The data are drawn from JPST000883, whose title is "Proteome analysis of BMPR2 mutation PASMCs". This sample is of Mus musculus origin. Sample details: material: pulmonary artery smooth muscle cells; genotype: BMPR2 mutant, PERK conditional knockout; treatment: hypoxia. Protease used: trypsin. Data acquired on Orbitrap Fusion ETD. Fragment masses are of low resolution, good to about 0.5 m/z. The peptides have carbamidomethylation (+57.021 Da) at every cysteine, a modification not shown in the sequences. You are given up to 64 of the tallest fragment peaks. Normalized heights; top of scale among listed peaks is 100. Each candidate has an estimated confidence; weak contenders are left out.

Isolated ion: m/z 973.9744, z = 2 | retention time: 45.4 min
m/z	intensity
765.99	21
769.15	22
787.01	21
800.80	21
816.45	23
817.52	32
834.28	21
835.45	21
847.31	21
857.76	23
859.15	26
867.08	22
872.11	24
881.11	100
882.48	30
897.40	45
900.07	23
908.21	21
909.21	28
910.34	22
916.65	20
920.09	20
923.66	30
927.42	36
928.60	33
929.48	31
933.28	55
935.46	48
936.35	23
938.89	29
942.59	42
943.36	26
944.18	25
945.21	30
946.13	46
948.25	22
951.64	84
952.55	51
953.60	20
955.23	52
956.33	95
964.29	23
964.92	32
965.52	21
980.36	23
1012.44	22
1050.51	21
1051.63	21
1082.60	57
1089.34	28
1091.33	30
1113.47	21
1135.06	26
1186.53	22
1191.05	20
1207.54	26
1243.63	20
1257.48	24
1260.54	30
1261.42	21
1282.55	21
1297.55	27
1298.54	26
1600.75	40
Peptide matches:
- LVQAFQFTDKHGEVCPA	0.99
Modified residues: only the fixed ones | Elemental formula: C87H131N23O26S | Precursor error: -0.7 ppm | Explained intensity: 26% | Species: Mus musculus | Neutral mass: 1945.934 Da | Residues the ladder does not order: L1-Q6, H11-V14, P16-A17
Assigned peaks:
mz,ion
769.15,y7
816.45,b7-H2O
834.28,b7
881.11,b15^2
897.40,y8
935.46,b8
936.35,b8 iso1
964.92,precursor-H2O^2
1012.44,y9
1050.51,b9
1113.47,y10
1260.54,y11
1261.42,y11 iso1
1297.55,b11-H2O
1298.54,b11-H2O iso1
1600.75,b14